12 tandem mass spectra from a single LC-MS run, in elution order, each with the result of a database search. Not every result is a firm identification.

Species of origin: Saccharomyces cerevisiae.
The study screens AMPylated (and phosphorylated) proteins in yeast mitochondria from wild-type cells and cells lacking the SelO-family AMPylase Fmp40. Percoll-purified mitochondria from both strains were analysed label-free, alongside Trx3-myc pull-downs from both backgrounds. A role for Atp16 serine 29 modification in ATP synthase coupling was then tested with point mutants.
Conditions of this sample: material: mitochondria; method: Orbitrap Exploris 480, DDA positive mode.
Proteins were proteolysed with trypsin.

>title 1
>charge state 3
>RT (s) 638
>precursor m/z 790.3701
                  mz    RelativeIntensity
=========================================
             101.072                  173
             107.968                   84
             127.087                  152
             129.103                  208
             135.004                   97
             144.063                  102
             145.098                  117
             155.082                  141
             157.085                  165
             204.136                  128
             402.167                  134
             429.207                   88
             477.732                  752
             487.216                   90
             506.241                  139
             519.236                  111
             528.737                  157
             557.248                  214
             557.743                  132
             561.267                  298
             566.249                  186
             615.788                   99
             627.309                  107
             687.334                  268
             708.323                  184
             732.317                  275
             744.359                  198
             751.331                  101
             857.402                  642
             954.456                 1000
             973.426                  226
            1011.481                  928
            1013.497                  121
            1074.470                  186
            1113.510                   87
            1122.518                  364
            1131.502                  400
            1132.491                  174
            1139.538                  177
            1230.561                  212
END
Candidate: unassigned
Precursor neutral mass: 2368.088 Da

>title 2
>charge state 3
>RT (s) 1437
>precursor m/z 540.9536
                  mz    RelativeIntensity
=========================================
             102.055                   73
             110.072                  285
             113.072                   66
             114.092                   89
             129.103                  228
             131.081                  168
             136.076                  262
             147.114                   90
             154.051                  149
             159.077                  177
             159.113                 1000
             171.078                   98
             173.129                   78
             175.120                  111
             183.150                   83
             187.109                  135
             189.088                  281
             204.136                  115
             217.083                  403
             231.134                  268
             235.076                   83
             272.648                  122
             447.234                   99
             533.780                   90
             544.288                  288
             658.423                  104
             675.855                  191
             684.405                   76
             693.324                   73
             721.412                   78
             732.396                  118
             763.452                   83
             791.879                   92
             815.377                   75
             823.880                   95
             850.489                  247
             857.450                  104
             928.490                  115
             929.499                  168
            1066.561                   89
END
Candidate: ASIGQVHAAELPSGQR
Confidence: 0.90
Other possibilities: none close
Mods: none; Backbone bonds with an ion: 6 of 15; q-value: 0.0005; From protein: Atypical kinase COQ8, mitochondrial (COQ8, P27697); Precursor neutral mass: 1619.839 Da
Ions assigned: 544.288 is y5, 110.072 is imm. H, 159.077 is b2, 131.081 is a2, 272.648 is y5++, 928.490 is y9, 175.120 is y1, 857.450 is y8, 447.234 is y4, 102.055 is imm. E

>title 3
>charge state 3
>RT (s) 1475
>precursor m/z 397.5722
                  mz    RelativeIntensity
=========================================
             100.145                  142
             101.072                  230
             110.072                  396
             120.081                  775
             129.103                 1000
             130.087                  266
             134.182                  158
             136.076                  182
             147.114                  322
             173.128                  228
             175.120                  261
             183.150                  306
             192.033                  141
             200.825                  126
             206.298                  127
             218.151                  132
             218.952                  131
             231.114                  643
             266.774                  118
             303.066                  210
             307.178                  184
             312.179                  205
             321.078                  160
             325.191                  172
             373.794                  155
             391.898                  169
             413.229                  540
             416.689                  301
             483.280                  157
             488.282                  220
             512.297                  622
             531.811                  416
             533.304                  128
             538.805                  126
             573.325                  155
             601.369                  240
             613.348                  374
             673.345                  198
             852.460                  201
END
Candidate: KPLNHLQAAAK
Confidence: 0.99
Other possibilities: none close
Mods: none; Backbone bonds with an ion: 7 of 10; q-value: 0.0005; From protein: Peroxisomal membrane protein PMP27 (PEX11, Q12462); Precursor neutral mass: 1189.695 Da
Ions assigned: 129.103 is y1-H2O, 531.811 is y10++, 110.072 is imm. H, 147.114 is y1, 130.087 is y1-NH3, 601.369 is y6, 101.072 is imm. Q, 488.282 is y5, 852.460 is y8, 325.191 is int. PLN, 391.898 is prec-NH3+++, 483.280 is y9++, 573.325 is b5-NH3, 218.151 is y2

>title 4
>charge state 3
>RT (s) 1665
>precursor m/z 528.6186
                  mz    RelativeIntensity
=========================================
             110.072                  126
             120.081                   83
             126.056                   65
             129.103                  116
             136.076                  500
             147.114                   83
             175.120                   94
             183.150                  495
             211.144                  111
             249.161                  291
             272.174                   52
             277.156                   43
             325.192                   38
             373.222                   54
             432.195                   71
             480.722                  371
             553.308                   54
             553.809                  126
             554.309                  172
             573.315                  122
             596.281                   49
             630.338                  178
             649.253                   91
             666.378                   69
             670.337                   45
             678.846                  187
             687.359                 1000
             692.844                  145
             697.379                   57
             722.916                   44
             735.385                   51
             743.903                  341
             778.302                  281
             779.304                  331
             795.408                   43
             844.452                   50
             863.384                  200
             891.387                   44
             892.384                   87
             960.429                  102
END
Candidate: PINNGNLFANRPTR
Confidence: 0.90
Other possibilities: none close
Mods: none; Backbone bonds with an ion: 6 of 13; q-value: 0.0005; From protein: GPI transamidase component GPI16 (GPI16, P38875); Precursor neutral mass: 1582.834 Da
Ions assigned: 687.359 is y12++, 183.150 is a2, 743.903 is y13++, 678.846 is y12-NH3++, 630.338 is y11++, 573.315 is y10++, 211.144 is b2, 175.120 is y1, 120.081 is imm. F, 697.379 is y6-NH3, 373.222 is y3, 735.385 is y13-NH3++, 844.452 is y7-NH3, 325.192 is b3

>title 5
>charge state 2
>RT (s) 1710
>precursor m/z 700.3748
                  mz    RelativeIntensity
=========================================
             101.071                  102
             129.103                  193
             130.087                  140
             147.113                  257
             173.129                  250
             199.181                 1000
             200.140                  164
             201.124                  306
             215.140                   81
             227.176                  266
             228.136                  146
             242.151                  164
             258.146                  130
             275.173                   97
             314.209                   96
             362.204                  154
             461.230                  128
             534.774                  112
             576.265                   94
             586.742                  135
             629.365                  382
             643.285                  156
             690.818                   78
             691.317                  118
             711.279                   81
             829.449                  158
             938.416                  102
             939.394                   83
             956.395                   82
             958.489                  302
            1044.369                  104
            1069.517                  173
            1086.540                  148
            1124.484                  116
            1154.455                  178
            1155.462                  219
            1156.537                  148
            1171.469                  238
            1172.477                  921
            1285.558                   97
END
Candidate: SIIQEEAPAVSQK
Confidence: 0.99
Other possibilities: none close
Mods: none; Backbone bonds with an ion: 8 of 12; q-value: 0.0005; From protein: Exocyst complex component SEC3 (SEC3, P33332); Precursor neutral mass: 1398.735 Da
Ions assigned: 629.365 is y6, 201.124 is b2, 958.489 is y9, 147.113 is y1, 173.129 is a2, 129.103 is y1-H2O, 1069.517 is y10-NH3, 829.449 is y8, 362.204 is y3, 1086.540 is y10, 130.087 is y1-NH3, 258.146 is y2-NH3, 534.774 is y10-H2O++, 101.071 is imm. Q, 275.173 is y2, 314.209 is b3

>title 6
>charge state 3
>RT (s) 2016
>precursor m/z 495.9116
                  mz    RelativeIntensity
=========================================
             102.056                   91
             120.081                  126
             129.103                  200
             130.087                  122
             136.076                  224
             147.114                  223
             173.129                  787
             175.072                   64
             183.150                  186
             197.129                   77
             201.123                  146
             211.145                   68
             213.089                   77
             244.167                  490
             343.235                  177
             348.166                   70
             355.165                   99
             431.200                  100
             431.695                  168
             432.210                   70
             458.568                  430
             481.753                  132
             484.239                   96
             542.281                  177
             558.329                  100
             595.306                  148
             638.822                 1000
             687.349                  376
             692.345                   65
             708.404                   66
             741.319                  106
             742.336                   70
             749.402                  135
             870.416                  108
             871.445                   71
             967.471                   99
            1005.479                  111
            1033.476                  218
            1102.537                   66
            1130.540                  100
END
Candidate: SLDSPDYLHDPVK
Confidence: 0.85
Other possibilities: anything else, 0.15
Mods: none; Backbone bonds with an ion: 5 of 12; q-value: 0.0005; From protein: D-lactate dehydrogenase [cytochrome] 1, mitochondrial (DLD1, P32891); Precursor neutral mass: 1484.713 Da
Ions assigned: 173.129 is a2, 136.076 is imm. Y, 147.114 is y1, 129.103 is y1-H2O, 542.281 is y9++, 343.235 is y3, 201.123 is b2, 130.087 is y1-NH3, 741.319 is int. PDYLHD, 708.404 is y6

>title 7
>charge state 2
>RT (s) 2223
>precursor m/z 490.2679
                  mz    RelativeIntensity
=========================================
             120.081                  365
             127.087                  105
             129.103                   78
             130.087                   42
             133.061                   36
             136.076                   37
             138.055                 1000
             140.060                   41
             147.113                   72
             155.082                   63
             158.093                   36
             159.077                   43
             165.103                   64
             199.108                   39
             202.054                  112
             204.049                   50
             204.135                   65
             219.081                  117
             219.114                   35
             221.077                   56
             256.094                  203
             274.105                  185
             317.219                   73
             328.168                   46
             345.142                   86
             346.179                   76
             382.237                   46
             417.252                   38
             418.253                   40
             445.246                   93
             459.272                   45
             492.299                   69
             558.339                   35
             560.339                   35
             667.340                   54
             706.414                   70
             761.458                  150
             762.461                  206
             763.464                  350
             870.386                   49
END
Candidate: AM[Oxidation]PTFVLGK
Confidence: 0.70
Other possibilities: anything else, 0.30
Precursor neutral mass: 978.521 Da
Ions assigned: 120.081 is imm. F, 761.458 is y7, 219.081 is b2, 445.246 is int. PTFV, 129.103 is y1-H2O, 346.179 is int. PTF, 317.219 is y3, 147.113 is y1, 204.135 is y2, 155.082 is b2-CH4SO, 328.168 is int. PTF-H2O, 130.087 is y1-NH3, 417.252 is int. FVLG

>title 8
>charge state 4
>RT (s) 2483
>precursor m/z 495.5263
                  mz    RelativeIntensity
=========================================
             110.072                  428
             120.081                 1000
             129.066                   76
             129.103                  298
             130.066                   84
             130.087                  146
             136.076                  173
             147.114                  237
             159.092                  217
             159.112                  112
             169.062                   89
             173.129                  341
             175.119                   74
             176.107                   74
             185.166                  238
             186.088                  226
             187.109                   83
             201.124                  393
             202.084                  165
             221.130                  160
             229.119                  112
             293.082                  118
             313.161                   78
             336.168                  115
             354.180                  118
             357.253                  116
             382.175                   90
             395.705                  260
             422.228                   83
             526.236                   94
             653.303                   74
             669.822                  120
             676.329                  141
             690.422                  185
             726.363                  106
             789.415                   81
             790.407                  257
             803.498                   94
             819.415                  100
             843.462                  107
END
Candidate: unassigned
Precursor neutral mass: 1978.076 Da

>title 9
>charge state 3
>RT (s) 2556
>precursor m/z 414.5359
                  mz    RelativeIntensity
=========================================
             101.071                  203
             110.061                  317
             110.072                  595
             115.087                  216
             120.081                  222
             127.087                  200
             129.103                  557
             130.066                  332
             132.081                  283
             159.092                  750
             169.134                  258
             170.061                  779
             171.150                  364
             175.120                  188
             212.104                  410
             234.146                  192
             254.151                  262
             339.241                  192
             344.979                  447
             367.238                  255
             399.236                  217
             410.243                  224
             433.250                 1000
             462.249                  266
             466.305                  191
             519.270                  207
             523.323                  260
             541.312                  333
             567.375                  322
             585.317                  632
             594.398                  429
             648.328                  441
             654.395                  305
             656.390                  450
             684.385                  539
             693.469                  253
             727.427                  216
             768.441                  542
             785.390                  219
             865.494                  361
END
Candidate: WAAQHWTWR
Confidence: 0.80
Other possibilities: anything else, 0.20
Precursor neutral mass: 1240.586 Da
Ions assigned: 159.092 is imm. W, 110.072 is imm. H, 648.328 is y4, 462.249 is y3, 785.390 is y5, 101.071 is imm. Q, 175.120 is y1

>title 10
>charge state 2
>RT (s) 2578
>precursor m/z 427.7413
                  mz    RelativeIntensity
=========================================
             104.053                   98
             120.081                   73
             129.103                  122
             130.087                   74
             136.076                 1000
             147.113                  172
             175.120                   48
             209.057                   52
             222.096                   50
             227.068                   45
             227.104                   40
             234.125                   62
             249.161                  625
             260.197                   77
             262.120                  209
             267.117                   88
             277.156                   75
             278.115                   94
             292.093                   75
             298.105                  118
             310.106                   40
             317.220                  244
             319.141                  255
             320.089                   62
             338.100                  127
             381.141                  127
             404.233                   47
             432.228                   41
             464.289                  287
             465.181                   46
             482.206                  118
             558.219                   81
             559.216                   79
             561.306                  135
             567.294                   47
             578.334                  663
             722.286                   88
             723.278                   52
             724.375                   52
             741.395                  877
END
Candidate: LYNFGIK
Confidence: 0.99
Other possibilities: none close
Mods: none; Backbone bonds with an ion: 6 of 6; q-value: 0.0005; From protein: Small ribosomal subunit protein bS18m (RSM18, P40033); Precursor neutral mass: 853.468 Da
Ions assigned: 136.076 is imm. Y, 741.395 is y6, 578.334 is y5, 249.161 is a2, 464.289 is y4, 319.141 is int. NFG, 317.220 is y3, 262.120 is int. NF, 147.113 is y1, 561.306 is y5-NH3, 129.103 is y1-H2O, 482.206 is int. YNFG, 278.115 is int. YN, 260.197 is y2, 277.156 is b2, 130.087 is y1-NH3, 120.081 is imm. F, 234.125 is int. NF-CO, 724.375 is y6-NH3, 432.228 is int. NFGI

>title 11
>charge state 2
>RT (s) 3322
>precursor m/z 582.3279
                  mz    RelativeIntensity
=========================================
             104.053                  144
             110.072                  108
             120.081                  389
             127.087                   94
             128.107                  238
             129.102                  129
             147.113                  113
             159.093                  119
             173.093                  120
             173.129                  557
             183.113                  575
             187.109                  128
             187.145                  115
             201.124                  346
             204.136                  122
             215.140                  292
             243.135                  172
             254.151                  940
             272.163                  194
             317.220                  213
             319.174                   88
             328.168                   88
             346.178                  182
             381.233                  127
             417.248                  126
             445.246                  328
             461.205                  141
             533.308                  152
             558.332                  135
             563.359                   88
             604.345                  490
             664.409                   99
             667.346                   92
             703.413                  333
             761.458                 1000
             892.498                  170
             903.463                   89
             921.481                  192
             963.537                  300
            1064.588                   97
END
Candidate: VTAMPTFVLGK
Confidence: 0.99
Other possibilities: none close
Mods: none; Backbone bonds with an ion: 9 of 10; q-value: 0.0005; From protein: Thioredoxin-3, mitochondrial (TRX3, P25372); Precursor neutral mass: 1162.641 Da
Ions assigned: 761.458 is y7, 254.151 is b3-H2O, 183.113 is b2-H2O, 173.129 is a2, 120.081 is imm. F, 201.124 is b2, 445.246 is int. PTFV, 963.537 is y9, 317.220 is y3, 272.163 is b3, 346.178 is int. PTF, 892.498 is y8, 104.053 is imm. M, 558.332 is int. PTFVL, 129.102 is y1-H2O, 187.109 is y2-NH3, 381.233 is y7++, 204.136 is y2, 173.093 is int. TA, 147.113 is y1, 664.409 is y6, 1064.588 is y10, 328.168 is int. PTF-H2O, 563.359 is y5

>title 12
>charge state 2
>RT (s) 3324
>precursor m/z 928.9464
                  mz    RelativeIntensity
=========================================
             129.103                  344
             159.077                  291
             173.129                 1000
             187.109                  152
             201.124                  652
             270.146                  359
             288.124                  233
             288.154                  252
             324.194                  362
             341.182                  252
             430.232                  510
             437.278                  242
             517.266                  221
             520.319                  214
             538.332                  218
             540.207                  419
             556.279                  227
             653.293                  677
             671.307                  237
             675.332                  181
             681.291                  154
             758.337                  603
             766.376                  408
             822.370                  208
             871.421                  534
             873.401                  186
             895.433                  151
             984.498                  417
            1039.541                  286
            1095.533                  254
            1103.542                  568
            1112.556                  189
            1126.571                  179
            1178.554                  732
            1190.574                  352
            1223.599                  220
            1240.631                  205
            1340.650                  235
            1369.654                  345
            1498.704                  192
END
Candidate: SLSAEEQQLLSDHAELS
Confidence: 0.99
Other possibilities: none close
Mods: none; Backbone bonds with an ion: 11 of 16; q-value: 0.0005; From protein: Protein MAM3 (MAM3, Q12296); Precursor neutral mass: 1855.878 Da
Ions assigned: 173.129 is a2, 653.293 is y6-H2O, 201.124 is b2, 758.337 is y7, 871.421 is y8, 984.498 is y9, 270.146 is b3-H2O, 1369.654 is y12, 159.077 is int. SA, 1095.533 is y10-NH3, 288.154 is b3, 341.182 is b4-H2O, 671.307 is y6, 556.279 is y5, 1223.599 is y11-NH3, 1240.631 is y11, 1498.704 is y13, 1112.556 is y10, 873.401 is b8